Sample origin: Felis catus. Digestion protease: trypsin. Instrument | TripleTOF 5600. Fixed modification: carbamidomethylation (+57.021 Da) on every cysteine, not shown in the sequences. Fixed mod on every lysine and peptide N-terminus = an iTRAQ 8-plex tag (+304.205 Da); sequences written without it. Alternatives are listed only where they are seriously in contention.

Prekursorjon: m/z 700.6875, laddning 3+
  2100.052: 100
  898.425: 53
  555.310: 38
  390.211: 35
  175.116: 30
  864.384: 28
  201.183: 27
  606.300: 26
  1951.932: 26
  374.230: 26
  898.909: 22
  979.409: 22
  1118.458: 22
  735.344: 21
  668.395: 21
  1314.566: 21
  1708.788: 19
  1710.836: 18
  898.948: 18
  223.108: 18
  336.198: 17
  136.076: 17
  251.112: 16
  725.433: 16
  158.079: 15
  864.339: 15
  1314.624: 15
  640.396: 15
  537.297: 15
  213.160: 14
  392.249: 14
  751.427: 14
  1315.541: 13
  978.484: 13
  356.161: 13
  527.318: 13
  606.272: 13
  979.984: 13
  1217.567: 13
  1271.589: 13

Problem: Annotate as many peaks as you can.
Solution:
136.076,immonium Y
175.116,y1
390.211,y3
392.249,b1
527.318,a2
537.297,b2-H2O
555.310,b2
640.396,a3
668.395,b3
751.427,b4-H2O
864.384,y7
979.409,y8
1118.458,y9-NH3
1314.566,y11-NH3
1708.788,y14
1710.836,b12
2100.052,p

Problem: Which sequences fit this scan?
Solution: SYLTPVRDEESESQR, 99%

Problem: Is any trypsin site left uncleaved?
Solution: Number missed: 1, directly after R7.

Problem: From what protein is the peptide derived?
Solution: Protein phosphatase 1 regulatory subunit (PPP1R12A, A0ABI7X3W1), residues 667 to 681.

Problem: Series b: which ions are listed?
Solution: b1, b2, b3 and b12.